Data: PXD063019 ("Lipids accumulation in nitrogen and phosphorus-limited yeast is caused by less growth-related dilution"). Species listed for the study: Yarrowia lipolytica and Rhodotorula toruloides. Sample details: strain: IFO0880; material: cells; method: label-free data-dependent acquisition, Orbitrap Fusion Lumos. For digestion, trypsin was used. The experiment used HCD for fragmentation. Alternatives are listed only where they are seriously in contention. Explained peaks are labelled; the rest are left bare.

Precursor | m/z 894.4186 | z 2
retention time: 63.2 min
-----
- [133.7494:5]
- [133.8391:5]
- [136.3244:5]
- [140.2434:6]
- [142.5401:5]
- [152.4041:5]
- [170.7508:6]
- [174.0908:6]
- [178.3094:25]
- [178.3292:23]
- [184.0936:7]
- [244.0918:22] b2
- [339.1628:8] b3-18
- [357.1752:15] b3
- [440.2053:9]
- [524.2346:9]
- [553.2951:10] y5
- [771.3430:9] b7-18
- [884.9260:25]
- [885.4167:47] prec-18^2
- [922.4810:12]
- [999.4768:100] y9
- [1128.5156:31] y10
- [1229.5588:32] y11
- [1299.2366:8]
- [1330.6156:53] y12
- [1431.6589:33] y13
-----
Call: QDLTTTEPFSDTFGTK - probable, 90%
Formula: C78H118N18O30
Calculated monoisotopic mass: 1786.8261 Da
Share of listed intensity explained: 69%
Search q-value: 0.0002
Measured neutral mass: 1786.823 Da